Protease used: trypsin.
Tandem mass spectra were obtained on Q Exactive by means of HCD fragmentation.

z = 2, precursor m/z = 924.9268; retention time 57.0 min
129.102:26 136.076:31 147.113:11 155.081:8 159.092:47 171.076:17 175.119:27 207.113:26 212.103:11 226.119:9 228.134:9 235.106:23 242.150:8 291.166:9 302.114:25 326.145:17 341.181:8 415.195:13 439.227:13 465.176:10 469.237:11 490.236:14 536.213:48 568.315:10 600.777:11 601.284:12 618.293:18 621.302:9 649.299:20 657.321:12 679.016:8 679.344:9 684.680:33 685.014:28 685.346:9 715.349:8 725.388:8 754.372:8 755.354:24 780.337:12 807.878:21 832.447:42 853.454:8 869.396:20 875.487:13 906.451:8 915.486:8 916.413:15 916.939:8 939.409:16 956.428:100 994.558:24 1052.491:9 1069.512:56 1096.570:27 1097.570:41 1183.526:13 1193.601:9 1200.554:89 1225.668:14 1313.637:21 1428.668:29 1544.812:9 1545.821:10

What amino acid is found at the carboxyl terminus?
Arginine, R.

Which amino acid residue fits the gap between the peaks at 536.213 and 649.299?
The distance between the peaks is 113.086, which fits the residue mass of leucine or isoleucine (L/I), 113.084.

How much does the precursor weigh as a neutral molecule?
1847.839 Da, which is the difference m/z − 1.00728 multiplied by 2.

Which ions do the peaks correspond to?
y(1): 175.119
y(4): 490.236
y(5): 618.293
y(6): 755.354
y(7): 869.396
y(8): 956.428
y(9): 1069.512
y(10): 1200.554
y(10)^2: 600.777
y(11): 1313.637
y(11)^2: 657.321
y(12): 1428.668
y(13)^2: 807.878
b(2): 235.106
b(4): 536.213
b(5): 649.299
b(6): 780.337
y(8)-NH3: 939.409
y(9)-NH3: 1052.491
y(10)-NH3: 1183.526
a(2): 207.113
a(5): 621.302
parent-NH3^2: 916.413
internal WD: 302.114
internal WDI: 415.195
internal YWD: 465.176
Y immonium: 136.076
W immonium: 159.092
y(10)^2 13C: 601.284

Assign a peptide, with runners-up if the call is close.
1. AYWDIMISNHQNSNR: firm

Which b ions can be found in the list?
b2, b4, b5 and b6.

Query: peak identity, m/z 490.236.
What appears at m/z 490.236 is y(4), namely the last 4 residues (NSNR), charge 1+.

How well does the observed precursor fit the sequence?
Since the calculated m/z is 924.9259, the error works out to +0.9 ppm.